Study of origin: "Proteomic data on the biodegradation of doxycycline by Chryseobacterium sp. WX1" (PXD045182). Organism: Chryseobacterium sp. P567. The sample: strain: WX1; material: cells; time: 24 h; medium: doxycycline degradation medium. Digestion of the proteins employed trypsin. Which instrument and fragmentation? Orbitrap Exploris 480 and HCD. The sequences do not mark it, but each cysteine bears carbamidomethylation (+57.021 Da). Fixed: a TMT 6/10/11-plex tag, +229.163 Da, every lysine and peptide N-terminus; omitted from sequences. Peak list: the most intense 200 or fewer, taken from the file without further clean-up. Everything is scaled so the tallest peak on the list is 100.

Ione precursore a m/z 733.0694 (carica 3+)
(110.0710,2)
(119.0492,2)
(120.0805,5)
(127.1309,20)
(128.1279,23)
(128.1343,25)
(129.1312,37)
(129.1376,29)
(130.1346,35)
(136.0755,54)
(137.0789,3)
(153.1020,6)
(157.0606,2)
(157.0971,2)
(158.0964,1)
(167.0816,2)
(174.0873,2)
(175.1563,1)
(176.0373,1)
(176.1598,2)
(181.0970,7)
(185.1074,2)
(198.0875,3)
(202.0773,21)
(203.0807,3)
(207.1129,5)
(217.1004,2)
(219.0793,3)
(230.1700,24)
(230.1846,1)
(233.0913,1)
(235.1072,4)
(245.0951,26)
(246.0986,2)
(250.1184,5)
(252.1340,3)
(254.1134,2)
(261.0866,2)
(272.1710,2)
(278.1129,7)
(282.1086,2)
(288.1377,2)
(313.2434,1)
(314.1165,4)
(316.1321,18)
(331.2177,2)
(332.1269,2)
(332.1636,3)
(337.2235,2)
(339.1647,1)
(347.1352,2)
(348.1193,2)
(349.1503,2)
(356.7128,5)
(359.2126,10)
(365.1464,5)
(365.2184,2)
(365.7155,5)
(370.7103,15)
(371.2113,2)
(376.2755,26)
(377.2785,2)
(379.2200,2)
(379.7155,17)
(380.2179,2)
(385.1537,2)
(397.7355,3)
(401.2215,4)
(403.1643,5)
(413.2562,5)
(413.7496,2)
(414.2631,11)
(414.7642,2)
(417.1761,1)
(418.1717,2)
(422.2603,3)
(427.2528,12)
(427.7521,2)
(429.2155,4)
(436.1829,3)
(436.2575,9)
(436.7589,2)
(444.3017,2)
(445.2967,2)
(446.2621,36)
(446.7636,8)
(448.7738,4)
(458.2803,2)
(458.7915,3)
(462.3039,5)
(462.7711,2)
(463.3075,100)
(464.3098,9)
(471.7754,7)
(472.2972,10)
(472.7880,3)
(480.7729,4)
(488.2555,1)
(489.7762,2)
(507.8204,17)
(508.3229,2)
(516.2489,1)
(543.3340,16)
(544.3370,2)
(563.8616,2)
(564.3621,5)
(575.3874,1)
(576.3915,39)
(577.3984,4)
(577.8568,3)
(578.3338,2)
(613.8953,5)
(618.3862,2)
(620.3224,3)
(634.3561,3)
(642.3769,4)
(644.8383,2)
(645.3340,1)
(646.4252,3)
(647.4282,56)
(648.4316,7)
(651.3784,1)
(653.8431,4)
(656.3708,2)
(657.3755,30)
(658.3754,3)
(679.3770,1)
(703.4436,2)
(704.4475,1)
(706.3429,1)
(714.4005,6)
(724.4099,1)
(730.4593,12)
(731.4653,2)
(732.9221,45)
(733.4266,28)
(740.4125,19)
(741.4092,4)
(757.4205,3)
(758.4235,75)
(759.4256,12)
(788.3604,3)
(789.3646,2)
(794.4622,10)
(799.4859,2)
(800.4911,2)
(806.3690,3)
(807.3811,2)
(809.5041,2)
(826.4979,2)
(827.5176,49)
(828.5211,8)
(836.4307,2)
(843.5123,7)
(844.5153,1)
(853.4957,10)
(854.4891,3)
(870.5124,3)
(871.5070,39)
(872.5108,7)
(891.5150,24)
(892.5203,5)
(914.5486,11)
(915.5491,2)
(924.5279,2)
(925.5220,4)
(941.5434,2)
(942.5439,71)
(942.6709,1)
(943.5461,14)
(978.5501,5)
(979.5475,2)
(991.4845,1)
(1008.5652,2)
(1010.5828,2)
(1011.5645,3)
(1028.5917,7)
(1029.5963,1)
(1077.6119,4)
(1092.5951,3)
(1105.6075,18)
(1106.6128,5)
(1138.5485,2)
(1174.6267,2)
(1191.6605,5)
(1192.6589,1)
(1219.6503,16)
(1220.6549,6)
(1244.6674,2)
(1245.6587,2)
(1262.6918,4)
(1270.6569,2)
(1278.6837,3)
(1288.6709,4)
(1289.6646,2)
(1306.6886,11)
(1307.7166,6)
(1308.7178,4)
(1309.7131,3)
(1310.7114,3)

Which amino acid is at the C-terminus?
Lysine (K)

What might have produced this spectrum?
ELANTIAYNSPM(+15.99)AISK
Reliability: 0.99

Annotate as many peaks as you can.
y1 376.2755 | y2 463.3075 | y3 576.3915 | y4 647.4282 | y5 794.4622 | y5++ 397.7355 | y6 891.5150 | y6++ 446.2621 | y7 978.5501 | y7++ 489.7762 | y8 1092.5951 | b1 359.2126 | b2 472.2972 | b3 543.3340 | b4 657.3755 | b5 758.4235 | b6 871.5070 | b7 942.5439 | b8 1105.6075 | b9 1219.6503 | b10 1306.6886 | y2-H2O 445.2967 | y6-CH4SO 827.5176 | y6-CH4SO++ 414.2631 | y7-H2O++ 480.7729 | y8-CH4SO 1028.5917 | y10-CH4SO 1262.6918 | b5-H2O 740.4125 | b6-H2O 853.4957 | b7-H2O 924.5279 | b7-NH3 925.5220 | b10-H2O 1288.6709 | a1 331.2177 | a2 444.3017 | a6 843.5123 | a7 914.5486 | a8 1077.6119 | a9 1191.6605 | a10 1278.6837 | internal-AY-CO 207.1129 | internal-PM(+15.99)-CO 217.1004 | internal-M(+15.99)A 219.0793 | internal-AY 235.1072 | internal-PM(+15.99) 245.0951 | internal-YN-CO 250.1184 | internal-YN 278.1129 | internal-SPM(+15.99)-H2O 314.1165 | internal-PM(+15.99)A 316.1321 | internal-SPM(+15.99) 332.1269 | internal-M(+15.99)AI 332.1636 | internal-YNS-H2O 347.1352 | internal-AYN 349.1503 | internal-YNS 365.1464 | internal-SPM(+15.99)A 403.1643 | internal-PM(+15.99)AI 429.2155 | internal-AYNS 436.1829 | internal-PM(+15.99)AIS 516.2489 | immonium Y 136.0755 | whole tag 230.1700 | tag reporter 127.1309 | tag reporter 128.1279 | tag reporter 128.1343 | tag reporter 129.1312 | tag reporter 129.1376 | tag reporter 130.1346 | immonium Y M+1 137.0789 | internal-PM(+15.99) M+1 246.0986 | y1 M+1 377.2785 | y6-CH4SO++ M+1 414.7642 | y6++ M+1 446.7636 | y2 M+1 464.3098 | b3 M+1 544.3370 | y3 M+1 577.3984 | y4 M+1 648.4316 | b4 M+1 658.3754 | b5-H2O M+1 741.4092 | b5 M+1 759.4256 | y6-CH4SO M+1 828.5211 | a6 M+1 844.5153 | b6 M+1 872.5108 | y6 M+1 892.5203 | a7 M+1 915.5491 | b7 M+1 943.5461 | y7 M+1 979.5475 | y8-CH4SO M+1 1029.5963 | b8 M+1 1106.6128 | a9 M+1 1192.6589 | b9 M+1 1220.6549 | b10-H2O M+1 1289.6646

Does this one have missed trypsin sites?
The peptide contains none.

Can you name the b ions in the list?
b1, b2, b3, b4, b5, b6, b7, b8, b9 and b10.

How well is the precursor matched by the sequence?
Theoretical m/z 733.0695; mass error -0.1 ppm.

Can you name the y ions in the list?
y1, y2, y3, y4, y5, y6, y7 and y8.